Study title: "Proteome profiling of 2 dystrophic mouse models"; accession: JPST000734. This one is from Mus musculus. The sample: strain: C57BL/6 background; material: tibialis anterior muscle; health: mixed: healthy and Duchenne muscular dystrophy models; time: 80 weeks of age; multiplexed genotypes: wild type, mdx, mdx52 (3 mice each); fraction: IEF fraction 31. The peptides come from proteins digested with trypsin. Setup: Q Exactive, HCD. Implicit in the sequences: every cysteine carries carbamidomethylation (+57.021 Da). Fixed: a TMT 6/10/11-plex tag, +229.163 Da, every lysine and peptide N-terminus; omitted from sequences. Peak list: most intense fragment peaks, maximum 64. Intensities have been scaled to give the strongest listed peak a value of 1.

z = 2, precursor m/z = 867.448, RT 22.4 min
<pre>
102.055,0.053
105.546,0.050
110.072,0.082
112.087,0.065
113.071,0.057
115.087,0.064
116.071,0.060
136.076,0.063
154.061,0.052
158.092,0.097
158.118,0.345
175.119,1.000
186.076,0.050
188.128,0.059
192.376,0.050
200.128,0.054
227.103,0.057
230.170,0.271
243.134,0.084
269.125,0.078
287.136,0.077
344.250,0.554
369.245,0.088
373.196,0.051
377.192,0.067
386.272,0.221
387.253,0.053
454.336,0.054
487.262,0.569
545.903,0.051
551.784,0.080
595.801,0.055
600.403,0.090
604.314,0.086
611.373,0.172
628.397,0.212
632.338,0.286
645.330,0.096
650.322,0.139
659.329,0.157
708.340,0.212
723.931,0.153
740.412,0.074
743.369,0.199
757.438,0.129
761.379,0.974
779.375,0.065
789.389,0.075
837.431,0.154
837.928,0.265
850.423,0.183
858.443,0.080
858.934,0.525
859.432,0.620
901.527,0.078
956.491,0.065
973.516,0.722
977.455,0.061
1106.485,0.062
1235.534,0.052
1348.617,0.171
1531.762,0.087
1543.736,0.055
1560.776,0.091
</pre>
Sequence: RLEETDESQLER, 0.99
Mods: only the fixed ones; Elemental formula: C68[13C]4H121N20[15N]O28; Calculated mass: 1732.8794 Da; Share of listed intensity explained: 66%; Cleavages seen: 8 of 11; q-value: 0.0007; Protein's organism: Mus musculus; Precursor neutral mass: 1732.881 Da
Matched peaks: 175.119 -> y1, 761.379 -> y6, 973.516 -> b6, 859.432 -> prec-17^2+ M+1, 487.262 -> b6^2+, 858.934 -> prec-17^2+, 632.338 -> y5, 230.170 -> tag ion, 386.272 -> b1, 628.397 -> b3, 743.369 -> y6-18, 611.373 -> b3-17, 1348.617 -> y11, 659.329 -> b9^2+, 650.322 -> b9-18^2+, 757.438 -> b4, 158.092 -> y1-17, 600.403 -> a3, 243.134 -> int LE, 551.784 -> b7^2+, 858.443 -> prec-18^2+, 287.136 -> y2-17, 740.412 -> b4-17, 112.087 -> immonium R-17, 956.491 -> b6-17, 977.455 -> y8, 102.055 -> immonium E, 1235.534 -> y10